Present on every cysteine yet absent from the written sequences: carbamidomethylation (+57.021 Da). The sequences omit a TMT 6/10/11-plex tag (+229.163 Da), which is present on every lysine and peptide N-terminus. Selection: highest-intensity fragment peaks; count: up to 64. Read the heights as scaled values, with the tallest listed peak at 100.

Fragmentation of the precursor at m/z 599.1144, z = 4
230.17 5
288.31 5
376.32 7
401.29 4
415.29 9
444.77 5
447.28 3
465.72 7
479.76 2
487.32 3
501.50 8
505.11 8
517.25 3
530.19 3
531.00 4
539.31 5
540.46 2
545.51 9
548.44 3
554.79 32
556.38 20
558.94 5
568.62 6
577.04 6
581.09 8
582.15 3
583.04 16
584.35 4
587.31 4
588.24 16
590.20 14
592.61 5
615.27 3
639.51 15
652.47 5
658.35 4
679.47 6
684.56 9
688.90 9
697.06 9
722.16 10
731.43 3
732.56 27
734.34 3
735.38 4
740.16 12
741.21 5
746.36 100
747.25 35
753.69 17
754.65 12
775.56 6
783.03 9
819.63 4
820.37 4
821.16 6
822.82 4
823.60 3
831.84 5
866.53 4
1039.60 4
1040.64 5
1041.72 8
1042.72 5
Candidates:
1. LKETAYIVERPSTAK: 99%
Modifications: only the fixed ones
Elemental formula: C100[13C]12H188N23[15N]3O30
Precursor error: -0.6 ppm
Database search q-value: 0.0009
Protein match: Bcl-2-associated transcription factor 1 (Bclaf1, Q8K019)
Peak annotations:
ion	m/z
y1+	376.32
b3++	415.29
y2+	447.28
y3+	548.44
b10+++	554.79
y8++	558.94
b6++	583.04
b7++	639.51
y14+++	684.56
b8++	688.90
y10++	697.06
y5+ or y11++	732.56
b9++	753.69
y12++	783.03

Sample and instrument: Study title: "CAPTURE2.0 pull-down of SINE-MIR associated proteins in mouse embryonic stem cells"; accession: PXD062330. Material from Mus musculus was analysed. Conditions of this sample: strain: embryonic stem cells; material: cells; extract: CAPTURE2.0 biotin pull-down (biotinylated dCas9 with MIR-targeting sgRNAs). Proteins were proteolysed with trypsin. Spectra were recorded on Orbitrap Eclipse using CID fragmentation. Low-resolution MS/MS; allow 0.5 m/z on fragment masses.